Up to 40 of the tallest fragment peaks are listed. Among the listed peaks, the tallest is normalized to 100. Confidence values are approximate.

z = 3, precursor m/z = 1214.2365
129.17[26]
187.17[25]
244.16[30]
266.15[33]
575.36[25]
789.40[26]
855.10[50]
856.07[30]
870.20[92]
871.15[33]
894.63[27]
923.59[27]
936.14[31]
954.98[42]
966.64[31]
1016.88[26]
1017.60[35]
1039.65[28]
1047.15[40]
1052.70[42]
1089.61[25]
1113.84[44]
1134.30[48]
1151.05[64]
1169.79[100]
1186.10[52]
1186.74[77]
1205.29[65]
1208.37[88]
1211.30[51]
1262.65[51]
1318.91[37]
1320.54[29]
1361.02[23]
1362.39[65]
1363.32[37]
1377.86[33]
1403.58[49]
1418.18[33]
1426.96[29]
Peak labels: y2 +PK (244.16), y16^2+ (894.63), y18^2+ +SG (966.64), y19^2+ +T (1016.88), y20^2+ +A (1052.70), y21^2+ +Y (1134.30), y22^2+ +A (1169.79), y23^2+ +A (1205.29), y24^2+ +N(deam) (1262.65), y25^2+ +L (1318.91), y26^2+ +S (1362.39), y27^2+ +Q (1426.96), b7 (789.40), y1-H2O (129.17), a2 (187.17), a10 (1089.61), y31^3+ or b21-H2O^2+ (1113.84), prec-H2O^3+ (1208.37)
Possible identities: {"TLSMENIQSLN(deam)AAYATSGPMYLSDHENVGAETPK": "30%", "TLSMENIQSLNAAYATSGPMYLSDHEN(deam)VGAETPK": "30%", "TLSMENIQSLNAAYATSGPMYLSDHENVGAETPK selected as M+1": "20%", "other": "20%"}

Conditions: Source organism: Mus musculus. Sample details: strain: TX1072 female embryonic stem cell line or derived clone; material: embryonic stem cell nuclear extract; extract: anti-FLAG immunoprecipitation, on-bead digest. The sample was digested using trypsin. Fragmentation by HCD; spectra measured on Orbitrap Fusion. Fragment m/z values are accurate only to about 0.5.